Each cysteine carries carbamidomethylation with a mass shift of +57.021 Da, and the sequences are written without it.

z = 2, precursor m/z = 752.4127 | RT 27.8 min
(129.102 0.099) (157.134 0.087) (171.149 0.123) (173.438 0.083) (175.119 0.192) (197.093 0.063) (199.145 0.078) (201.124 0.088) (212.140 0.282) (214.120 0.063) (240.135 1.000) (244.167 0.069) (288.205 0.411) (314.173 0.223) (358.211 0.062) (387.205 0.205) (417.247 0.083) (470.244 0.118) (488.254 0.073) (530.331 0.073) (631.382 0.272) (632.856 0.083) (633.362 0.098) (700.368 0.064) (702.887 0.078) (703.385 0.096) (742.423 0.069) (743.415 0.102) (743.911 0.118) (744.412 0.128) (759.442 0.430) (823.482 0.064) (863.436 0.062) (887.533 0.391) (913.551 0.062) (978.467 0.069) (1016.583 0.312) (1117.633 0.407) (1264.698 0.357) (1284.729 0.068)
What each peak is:
* 175.119 = y1
* 288.205 = y2
* 417.247 = y3
* 530.331 = y4
* 631.382 = y5
* 759.442 = y6
* 887.533 = y7
* 1016.583 = y8
* 1117.633 = y9
* 1264.698 = y10
* 632.856 = y10^2
* 240.135 = b2
* 387.205 = b3
* 488.254 = b4
* 742.423 = y6-NH3
* 470.244 = b4-H2O
* 212.140 = a2
* 743.415 = prec-H2O^2
* 743.911 = prec-NH3^2
* 358.211 = KQT internal
* 633.362 = y10^2 13C
* 744.412 = prec-NH3^2 13C
Interpretation: [+26.0157]-VNFTEKQTLEIR (confidence 80%); none of these (confidence 20%)

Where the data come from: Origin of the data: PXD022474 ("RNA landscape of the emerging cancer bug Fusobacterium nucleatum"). The sample analysed here came from Fusobacterium nucleatum subsp. nucleatum ATCC 23726. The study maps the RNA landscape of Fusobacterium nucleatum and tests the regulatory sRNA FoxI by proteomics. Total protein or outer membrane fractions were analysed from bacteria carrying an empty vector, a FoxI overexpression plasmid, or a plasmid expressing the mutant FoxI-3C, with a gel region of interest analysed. Conditions of this sample: strain: ATCC 23726. Proteins were proteolysed with trypsin. Run on Orbitrap Fusion, fragmented with HCD.